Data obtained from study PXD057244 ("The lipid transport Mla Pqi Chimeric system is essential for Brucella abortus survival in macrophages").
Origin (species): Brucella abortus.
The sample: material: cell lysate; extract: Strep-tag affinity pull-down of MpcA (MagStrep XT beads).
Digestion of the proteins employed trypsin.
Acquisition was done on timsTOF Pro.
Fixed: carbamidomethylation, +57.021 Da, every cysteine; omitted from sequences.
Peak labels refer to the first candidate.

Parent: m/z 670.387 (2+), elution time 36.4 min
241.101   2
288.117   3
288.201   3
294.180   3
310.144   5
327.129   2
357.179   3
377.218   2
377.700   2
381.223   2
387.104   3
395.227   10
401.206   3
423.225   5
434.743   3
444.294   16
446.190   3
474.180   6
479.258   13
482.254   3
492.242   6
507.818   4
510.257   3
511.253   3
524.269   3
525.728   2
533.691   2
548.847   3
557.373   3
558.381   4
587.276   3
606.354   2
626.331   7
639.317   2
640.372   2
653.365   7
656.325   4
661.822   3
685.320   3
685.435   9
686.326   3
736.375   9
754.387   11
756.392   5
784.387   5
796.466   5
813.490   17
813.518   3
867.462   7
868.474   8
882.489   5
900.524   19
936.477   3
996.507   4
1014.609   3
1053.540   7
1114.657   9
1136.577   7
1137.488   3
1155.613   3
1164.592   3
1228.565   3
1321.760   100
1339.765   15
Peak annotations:
y8+: 900.524
y7+: 813.490
y4+: 444.294
precursor+: 1339.765
y10+: 1114.657
y6+: 685.435
b3-NH3+: 310.144
y7-NH3+: 796.466
b4-NH3+: 423.225
b9-NH3+: 936.477
b5-NH3+: 510.257
y5+: 557.373
y2+: 288.201
y11++: 606.354
Peptide matches: {"QPTLSQQLGVLR": 0.99}
Formula: C58H102N18O18 | Calculated mass: 1338.7619 Da | Share of listed intensity explained: 27% | Cleavages seen: 8 of 11 | Protein match: Transcriptional regulator, ArsR family (BruAb2_0766, Q577L7) | Neutral mass: 1338.759 Da | Order not shown by the fragments: T3-L4, G9-V10, L11-R12
Probably mixed in: DATGEIQFGQFK, 2+, precursor 670.82. Ions: b3+ 288.117, y2+ 294.180, b5+ 474.180, y4+ 479.258, y5+ 626.331, y6+ 754.387, y8+ 996.507